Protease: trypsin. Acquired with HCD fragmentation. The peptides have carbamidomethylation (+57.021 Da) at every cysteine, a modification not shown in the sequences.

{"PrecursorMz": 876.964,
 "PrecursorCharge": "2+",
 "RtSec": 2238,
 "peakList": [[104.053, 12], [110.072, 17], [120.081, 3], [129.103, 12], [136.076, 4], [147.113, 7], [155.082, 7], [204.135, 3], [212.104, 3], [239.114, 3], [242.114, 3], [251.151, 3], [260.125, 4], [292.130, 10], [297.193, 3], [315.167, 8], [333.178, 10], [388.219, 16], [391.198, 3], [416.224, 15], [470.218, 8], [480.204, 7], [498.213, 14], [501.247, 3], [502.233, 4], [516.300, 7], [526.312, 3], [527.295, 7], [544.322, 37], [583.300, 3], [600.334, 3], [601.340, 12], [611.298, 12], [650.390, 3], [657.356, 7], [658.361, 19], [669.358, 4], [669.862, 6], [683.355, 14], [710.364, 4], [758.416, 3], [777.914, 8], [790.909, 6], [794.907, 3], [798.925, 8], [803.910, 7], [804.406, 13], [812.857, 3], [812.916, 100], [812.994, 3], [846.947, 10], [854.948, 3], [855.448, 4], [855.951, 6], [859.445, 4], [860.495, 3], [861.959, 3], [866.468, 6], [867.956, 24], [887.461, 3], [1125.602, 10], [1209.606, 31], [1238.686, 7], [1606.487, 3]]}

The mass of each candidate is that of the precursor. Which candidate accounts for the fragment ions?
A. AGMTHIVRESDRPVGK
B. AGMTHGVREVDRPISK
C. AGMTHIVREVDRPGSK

AGMTHIVREVDRPGSK (C).

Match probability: 99%
Peak assignments: 104.053 immonium M; 110.072 immonium H; 129.103 y1-H2O+; 147.113 y1+; 155.082 PG internal; 239.114 TH internal; 242.114 PGS internal; 251.151 HI internal; 388.219 y4+; 470.218 a5+; 480.204 b5-H2O+; 498.213 b5+; 526.312 y5-H2O+; 527.295 y5-NH3+; 544.322 y5+; 583.300 a6+; 611.298 b6+; 683.355 b12++; 710.364 b7+; 758.416 y7+; 794.907 b15-H2O++; 803.910 b15++; 866.468 b8+; 867.956 precursor-H2O++; 887.461 y8+; 1125.602 y10-NH3+; 1209.606 b11+; 1238.686 y11-NH3+